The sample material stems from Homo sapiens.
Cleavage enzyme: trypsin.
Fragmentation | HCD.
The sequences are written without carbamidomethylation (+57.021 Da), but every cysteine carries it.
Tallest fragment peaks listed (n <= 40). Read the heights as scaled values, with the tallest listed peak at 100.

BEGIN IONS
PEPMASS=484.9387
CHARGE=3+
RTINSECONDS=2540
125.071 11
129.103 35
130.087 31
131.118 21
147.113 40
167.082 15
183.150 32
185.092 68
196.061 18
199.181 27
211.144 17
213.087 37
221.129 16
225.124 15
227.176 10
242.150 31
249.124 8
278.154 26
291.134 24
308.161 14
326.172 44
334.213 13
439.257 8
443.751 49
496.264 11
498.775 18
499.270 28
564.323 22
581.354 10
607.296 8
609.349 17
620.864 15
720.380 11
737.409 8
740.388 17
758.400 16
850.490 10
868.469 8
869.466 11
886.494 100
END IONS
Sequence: DPLLQPGRGQIMK (confident)
Modifications: none
Elemental formula: C63H109N19O18S
Share of listed intensity explained: 73%
Cleavages seen: 6 of 12
From protein: D-amino-acid oxidase (DAO, P14920)
Observed mass: 1451.794 Da
Assigned peaks: {"y1-H2O": 129.103, "y1-NH3": 130.087, "y1": 147.113, "int(PL-CO)": 183.150, "a2": 185.092, "int(LL-CO)": 199.181, "int(PL)": 211.144, "b2": 213.087, "int(LL)": 227.176, "int(LQ)": 242.150, "y2": 278.154, "b3-H2O": 308.161, "b3": 326.172, "b4": 439.257, "y8(2+)": 443.751, "int(PGRGQ)": 496.264, "y9-NH3(2+)": 499.270, "y10(2+)": 564.323, "int(PGRGQI)": 609.349, "y11(2+)": 620.864, "y8-NH3": 869.466, "y8": 886.494}